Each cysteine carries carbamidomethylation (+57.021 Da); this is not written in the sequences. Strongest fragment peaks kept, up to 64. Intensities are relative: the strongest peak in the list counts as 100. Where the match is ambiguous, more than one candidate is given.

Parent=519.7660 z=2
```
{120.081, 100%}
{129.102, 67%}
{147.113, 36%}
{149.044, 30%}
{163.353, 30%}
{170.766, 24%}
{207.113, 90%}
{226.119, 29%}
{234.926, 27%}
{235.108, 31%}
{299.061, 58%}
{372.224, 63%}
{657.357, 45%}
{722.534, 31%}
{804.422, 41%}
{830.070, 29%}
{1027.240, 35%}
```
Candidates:
  SFFGLDPQK: high, 99%
Mods: none
Calculated monoisotopic mass: 1037.5182 Da
Explained intensity: 66%
Bonds covered: 4 of 8
Neutral mass: 1037.517 Da
Fragment assignments: 147.113 y1+ | 372.224 y3+ | 657.357 y6+ | 804.422 y7+ | 235.108 b2+ | 129.102 y1-H2O+ | 207.113 a2+ | 226.119 int(PQ) | 120.081 immonium F

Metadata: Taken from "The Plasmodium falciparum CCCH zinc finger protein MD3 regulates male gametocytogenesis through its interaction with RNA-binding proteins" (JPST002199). Sample conditions: organism: Plasmodium falciparum. Proteins were digested with trypsin. Acquired with HCD fragmentation.